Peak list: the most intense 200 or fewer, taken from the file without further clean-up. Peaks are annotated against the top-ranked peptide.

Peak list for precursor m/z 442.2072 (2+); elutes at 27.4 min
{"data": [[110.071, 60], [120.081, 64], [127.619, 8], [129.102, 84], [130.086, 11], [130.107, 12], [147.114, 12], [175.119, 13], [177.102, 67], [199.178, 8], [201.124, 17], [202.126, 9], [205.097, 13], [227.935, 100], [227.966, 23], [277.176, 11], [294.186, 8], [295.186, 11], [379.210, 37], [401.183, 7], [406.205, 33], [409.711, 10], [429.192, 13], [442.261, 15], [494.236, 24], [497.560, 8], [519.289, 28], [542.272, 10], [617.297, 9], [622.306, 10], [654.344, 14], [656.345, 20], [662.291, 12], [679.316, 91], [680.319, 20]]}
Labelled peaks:
y1 175.119
y3 379.210
y4 494.236
y6 679.316
b2 205.097
y6-17 662.291
a2 177.102
imm(F) 120.081
y6 iso1 680.319
Putative peptide: GFGQDGFR - confident, 98%
Chemical formula: C39H54N12O12; Intensity explained: 38%; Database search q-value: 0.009

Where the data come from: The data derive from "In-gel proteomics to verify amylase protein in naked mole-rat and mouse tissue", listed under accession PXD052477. The study covers Mus musculus and Heterocephalus glaber. Conditions of this sample: extract: in-gel tryptic digest. Proteolytic enzyme: trypsin. The peptide ions were fragmented by HCD; the mass spectrometer was Orbitrap Exploris 480.